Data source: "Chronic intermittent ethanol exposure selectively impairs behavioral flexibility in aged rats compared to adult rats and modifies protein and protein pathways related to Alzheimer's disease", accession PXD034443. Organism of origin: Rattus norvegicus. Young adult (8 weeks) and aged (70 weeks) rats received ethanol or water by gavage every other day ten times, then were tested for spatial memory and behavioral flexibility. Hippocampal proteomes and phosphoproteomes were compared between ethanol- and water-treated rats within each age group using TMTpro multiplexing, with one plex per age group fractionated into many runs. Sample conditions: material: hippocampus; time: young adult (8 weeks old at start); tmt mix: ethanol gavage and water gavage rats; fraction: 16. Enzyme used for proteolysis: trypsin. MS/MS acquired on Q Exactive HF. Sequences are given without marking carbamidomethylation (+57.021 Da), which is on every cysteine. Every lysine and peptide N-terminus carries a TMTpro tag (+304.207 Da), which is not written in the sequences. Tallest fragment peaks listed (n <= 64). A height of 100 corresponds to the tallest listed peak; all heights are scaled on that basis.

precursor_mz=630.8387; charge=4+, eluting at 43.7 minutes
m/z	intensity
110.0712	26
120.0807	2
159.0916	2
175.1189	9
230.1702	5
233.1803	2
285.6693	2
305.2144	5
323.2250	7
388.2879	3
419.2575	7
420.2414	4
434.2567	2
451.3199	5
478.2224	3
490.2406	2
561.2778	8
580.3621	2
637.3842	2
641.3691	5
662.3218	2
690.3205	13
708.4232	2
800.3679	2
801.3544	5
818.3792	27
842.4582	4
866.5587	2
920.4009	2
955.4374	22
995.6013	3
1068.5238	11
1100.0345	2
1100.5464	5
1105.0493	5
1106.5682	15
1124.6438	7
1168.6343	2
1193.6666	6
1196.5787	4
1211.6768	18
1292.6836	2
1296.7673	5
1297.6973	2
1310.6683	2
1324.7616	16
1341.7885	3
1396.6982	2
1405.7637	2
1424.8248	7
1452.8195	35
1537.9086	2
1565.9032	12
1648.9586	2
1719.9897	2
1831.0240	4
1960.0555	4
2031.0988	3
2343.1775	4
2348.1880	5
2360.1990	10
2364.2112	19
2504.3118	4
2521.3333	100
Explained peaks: [(175.1189, "y1"), (490.2406, "y3"), (561.2778, "y4"), (690.3205, "y5"), (818.3792, "y6"), (955.4374, "y7"), (478.2224, "y7^2+"), (1068.5238, "y8"), (1196.5787, "y9"), (1396.6982, "y11"), (434.2567, "b1"), (866.5587, "b2"), (995.6013, "b3"), (1124.6438, "b4"), (1211.6768, "b5"), (1324.7616, "b6"), (1452.8195, "b7"), (1565.9032, "b8"), (1831.0240, "b10"), (1960.0555, "b11"), (2031.0988, "b12"), (800.3679, "y6-18"), (801.3544, "y6-17"), (1193.6666, "b5-18"), (1296.7673, "a6"), (1424.8248, "a7"), (1537.9086, "a8"), (110.0712, "H immonium"), (159.0916, "W immonium"), (305.2144, "cleaved tag")]
Sequence: EKEESLQLHQEAWER
Certainty: 0.99
Other possibilities: nothing close
Modified residues: only the fixed ones
Molecular formula: C98[13C]14H176N26[15N]4O35
Calculated mass: 2519.3265 Da
Precursor error: -0.3 ppm
Bonds covered: 13 of 14
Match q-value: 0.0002
Protein: UPF2, regulator of nonsense mediated mRNA decay (Upf2, A0ABK0L3P4)
Protein's organism: Rattus norvegicus
Measured neutral mass: 2519.326 Da